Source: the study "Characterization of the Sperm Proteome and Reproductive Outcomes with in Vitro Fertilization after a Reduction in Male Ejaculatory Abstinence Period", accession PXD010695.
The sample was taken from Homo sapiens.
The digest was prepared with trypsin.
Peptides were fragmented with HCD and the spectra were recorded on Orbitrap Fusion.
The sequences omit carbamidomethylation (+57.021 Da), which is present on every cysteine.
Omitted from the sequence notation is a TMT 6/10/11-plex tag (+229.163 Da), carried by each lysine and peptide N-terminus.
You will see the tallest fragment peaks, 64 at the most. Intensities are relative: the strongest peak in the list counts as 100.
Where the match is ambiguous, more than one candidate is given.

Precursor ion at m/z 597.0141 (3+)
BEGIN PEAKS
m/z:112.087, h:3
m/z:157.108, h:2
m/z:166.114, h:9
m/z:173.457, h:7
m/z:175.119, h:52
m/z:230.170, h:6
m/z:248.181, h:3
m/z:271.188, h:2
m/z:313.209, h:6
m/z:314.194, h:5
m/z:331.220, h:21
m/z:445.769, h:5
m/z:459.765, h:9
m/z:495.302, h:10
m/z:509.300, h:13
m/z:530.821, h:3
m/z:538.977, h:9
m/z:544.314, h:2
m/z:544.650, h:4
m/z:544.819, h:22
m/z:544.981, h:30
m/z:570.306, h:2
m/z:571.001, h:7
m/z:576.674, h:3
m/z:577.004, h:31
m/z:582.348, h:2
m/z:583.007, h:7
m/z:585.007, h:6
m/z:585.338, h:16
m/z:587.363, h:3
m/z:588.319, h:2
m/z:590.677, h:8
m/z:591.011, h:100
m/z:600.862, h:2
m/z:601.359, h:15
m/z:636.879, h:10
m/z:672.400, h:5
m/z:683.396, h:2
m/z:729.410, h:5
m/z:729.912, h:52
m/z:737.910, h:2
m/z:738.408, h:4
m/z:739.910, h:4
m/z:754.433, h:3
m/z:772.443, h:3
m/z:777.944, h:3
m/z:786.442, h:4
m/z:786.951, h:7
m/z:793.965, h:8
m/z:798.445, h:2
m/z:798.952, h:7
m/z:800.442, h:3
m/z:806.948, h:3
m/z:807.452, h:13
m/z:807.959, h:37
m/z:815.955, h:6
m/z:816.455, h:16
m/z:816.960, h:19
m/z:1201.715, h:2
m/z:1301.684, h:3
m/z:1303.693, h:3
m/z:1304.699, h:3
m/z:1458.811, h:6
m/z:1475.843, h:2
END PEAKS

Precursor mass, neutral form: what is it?
It comes to 1788.020 Da, via (m/z − 1.00728) × 3.

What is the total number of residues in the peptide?
Length: 12 residues.

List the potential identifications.
GKNCVAIAADRR (0.99)

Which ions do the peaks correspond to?
112.087,immonium R-NH3
157.108,y1-H2O+
166.114,y2++
175.119,y1+
230.170,intact tag
313.209,y2-H2O+
314.194,y2-NH3+
331.220,y2+
459.765,b4++
509.300,b5++
544.819,b6++
570.306,y5-H2O+
588.319,y5+
591.011,prec-H2O+++
601.359,b7++
636.879,b8++
672.400,b9++
683.396,y6-H2O+
729.912,b10++
754.433,y7-H2O+
772.443,y7+
798.952,b11-H2O++
807.959,b11++
1201.715,b7+
1458.811,b10+

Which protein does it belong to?
Proteasome subunit beta type-3 (PSMB3, P49720), residues 16 to 27.

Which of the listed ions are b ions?
b4, b5, b6, b7, b8, b9, b10 and b11.

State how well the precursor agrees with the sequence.
The mass error is +0.6 ppm, as the calculated m/z is 597.0137.

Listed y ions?
y1, y2, y5 and y7.